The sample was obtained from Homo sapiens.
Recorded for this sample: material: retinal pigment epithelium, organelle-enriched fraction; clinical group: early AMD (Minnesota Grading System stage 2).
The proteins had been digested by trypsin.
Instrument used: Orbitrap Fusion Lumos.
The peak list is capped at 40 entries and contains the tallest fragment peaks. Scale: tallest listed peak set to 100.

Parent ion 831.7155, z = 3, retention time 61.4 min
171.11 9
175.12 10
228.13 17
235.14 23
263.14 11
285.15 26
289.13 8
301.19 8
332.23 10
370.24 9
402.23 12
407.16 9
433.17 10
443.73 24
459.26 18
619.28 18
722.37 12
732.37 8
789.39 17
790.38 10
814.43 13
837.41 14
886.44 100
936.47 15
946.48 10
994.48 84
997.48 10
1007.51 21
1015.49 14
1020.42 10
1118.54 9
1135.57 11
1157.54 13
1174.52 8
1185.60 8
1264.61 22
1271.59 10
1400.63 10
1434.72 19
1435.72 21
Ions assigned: y4 = 402.23, y5 = 459.26, y6 = 619.28, y7 = 732.37, y8 = 789.39, y9 = 886.44, y9²⁺ = 443.73, y10 = 1015.49, b2 = 289.13, y10-H2O = 997.48, int(PGYD) = 433.17
Best hit: C(+57.02)KPGYDSQGSLDGLEPGLC(+57.02)GPGTK, probability 0.90
Modifications: carbamidomethylation on C1 and carbamidomethylation on C19 | Molecular formula: C104H165N29O38S2 | Calculated monoisotopic mass: 2492.1312 Da | Explained intensity: 34%